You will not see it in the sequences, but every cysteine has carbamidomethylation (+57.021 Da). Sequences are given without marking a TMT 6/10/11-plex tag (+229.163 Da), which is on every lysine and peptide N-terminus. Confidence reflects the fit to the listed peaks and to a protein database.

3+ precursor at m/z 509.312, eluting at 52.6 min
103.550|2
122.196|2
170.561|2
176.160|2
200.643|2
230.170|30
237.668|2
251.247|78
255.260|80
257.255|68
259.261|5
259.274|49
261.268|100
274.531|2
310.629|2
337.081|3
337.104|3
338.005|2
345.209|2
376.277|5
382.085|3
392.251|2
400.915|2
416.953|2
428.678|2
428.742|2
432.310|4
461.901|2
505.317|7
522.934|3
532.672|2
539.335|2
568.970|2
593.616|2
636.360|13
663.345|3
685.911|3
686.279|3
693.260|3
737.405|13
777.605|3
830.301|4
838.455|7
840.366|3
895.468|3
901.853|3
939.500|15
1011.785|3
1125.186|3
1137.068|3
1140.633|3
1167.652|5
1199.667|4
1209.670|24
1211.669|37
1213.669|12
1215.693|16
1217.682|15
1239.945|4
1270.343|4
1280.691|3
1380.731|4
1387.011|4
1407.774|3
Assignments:
mz,ion
230.170,whole tag
939.500,y6+
737.405,y4+
636.360,y3+
505.317,y2+
838.455,y5+
376.277,y1+
Shortlist:
1. KTTTMEK | good, 90%
PTMs: only the fixed ones
Calculated mass: 1524.9154 Da
Intensity explained: 13%
Precursor neutral mass: 1524.914 Da
Order taken from the database: none

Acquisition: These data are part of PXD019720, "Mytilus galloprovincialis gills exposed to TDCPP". This sample is of Mytilus galloprovincialis origin. Experimental condition: run type: fraction series; material: gills; mixed conditions: control, solvent control (acetone) and TDCPP 10 µg/L at 7 and 28 days; extract: high pH reversed-phase peptide fraction; fraction: fraction 6. Digestion of the proteins employed trypsin. MS used: LTQ Orbitrap Elite.